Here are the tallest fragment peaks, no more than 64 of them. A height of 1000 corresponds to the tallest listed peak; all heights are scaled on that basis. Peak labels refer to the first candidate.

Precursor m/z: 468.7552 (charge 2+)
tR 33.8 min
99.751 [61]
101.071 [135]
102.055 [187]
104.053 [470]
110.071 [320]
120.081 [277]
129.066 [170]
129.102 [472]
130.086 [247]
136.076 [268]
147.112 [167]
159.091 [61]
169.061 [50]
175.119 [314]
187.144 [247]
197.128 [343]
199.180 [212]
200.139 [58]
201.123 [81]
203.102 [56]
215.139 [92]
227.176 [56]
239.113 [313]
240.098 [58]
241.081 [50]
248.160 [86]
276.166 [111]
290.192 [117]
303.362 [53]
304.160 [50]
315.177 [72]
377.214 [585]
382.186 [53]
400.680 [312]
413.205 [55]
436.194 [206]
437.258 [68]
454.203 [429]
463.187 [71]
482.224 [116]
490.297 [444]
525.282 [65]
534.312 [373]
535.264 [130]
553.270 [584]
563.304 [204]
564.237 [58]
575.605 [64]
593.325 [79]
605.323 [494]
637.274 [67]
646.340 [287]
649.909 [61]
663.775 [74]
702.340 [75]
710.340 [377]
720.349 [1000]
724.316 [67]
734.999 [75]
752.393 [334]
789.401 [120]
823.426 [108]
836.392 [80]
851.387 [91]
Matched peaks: imm(M) at 104.053; y1-H2O at 129.102; y1-NH3 at 130.086; y1 at 147.112; a2 at 199.180; b2 at 227.176; y2 at 248.160; y5 at 563.304; y6-CH4SO at 646.340; y6 at 710.340; y7 at 823.426
Potential peptides:
  LLM(ox)SDLTK - 99%
PTMs: oxidation on M3
Order taken from the database: S4-L6
Likely interfering peptide: THSQVMDDLTTR (3+), giving y1 at 175.119; b2 at 239.113; y2 at 276.166; y3 at 377.214; b4 at 454.203; y4 at 490.297; b5 at 553.270; y5 at 605.323; y6 at 720.349

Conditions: The sample was obtained from Schistosoma mansoni. Dissected worm fragments were sonicated, denatured with RapiGest, reduced, alkylated and trypsin-digested; 700 ng of peptides per run were separated over a 90 min gradient on a Q Exactive HF in positive mode with Top16 DDA. The sample: material: esophageal fragment of adult worm; time: adult, 45 days after mouse infection. Proteins were proteolysed with trypsin. Spectra were acquired on Q Exactive HF.